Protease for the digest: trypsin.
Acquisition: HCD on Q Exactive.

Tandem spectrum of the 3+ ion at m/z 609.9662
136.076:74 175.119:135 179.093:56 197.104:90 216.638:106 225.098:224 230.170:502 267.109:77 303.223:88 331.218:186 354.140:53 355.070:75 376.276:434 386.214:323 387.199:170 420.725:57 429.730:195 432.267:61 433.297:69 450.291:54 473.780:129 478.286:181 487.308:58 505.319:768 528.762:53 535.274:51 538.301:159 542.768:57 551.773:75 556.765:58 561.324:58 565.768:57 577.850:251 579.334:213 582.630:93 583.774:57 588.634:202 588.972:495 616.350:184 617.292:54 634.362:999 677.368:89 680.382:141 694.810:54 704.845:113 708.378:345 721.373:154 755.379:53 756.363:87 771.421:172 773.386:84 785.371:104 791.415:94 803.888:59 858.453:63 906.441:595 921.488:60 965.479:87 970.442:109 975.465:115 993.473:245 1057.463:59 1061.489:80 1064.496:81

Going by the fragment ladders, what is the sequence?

The precursor is at m/z 609.9662, its charge is 3+, and its neutral mass is 1826.877 Da.

y ions in order from the C-terminus, measured from water plus a proton (19.018):
y1 376.276: +357.258 = K(+229.16)
y2 505.319: +129.043 = E
y3 634.362: +129.043 = E
y4 771.421: +137.059 = H
y5 858.453: +87.032 = S
Subtract the last y ion from the whole peptide (MH+): 969.43 = an open gap

b ions in order from the N-terminus, measured from a proton (1.007):
b1 331.218: +330.211 = T with the terminal +229.16
b2 478.286: +147.068 = F
b3 579.334: +101.048 = T
b4 708.378: +129.044 = E
b6 970.442: +262.064 = perhaps D + M(+15.99), or M + M (order unknown)
b7 1057.463: +87.021 = S

So far the sequence reads (tmt)-TFTE<262.064>SHEEK(tmt), with masses in place of the unread parts.

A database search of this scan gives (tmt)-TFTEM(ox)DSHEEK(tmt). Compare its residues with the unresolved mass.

- M(ox)D: calculated 262.062, observed 262.064
The whole peptide comes to 1826.876 Da, against 1826.877 measured.

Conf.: almost certain, 99%
Identified fragments: 197.104 internal SH-CO | 225.098 internal SH | 230.170 intact tag | 267.109 internal HE | 303.223 a1 | 331.218 b1 | 354.140 internal SHE | 376.276 y1 | 386.214 y4(2+) | 420.725 y5-H2O(2+) | 429.730 y5(2+) | 450.291 a2 | 478.286 b2 | 487.308 y2-H2O | 505.319 y2 | 561.324 b3-H2O | 579.334 b3 | 588.634 prec-CH4SO(3+) | 616.350 y3-H2O | 634.362 y3 | 680.382 a4 | 708.378 b4 | 771.421 y4 | 791.415 b5-CH4SO | 858.453 y5 | 906.441 b6-CH4SO | 970.442 b6 | 993.473 b7-CH4SO | 1057.463 b7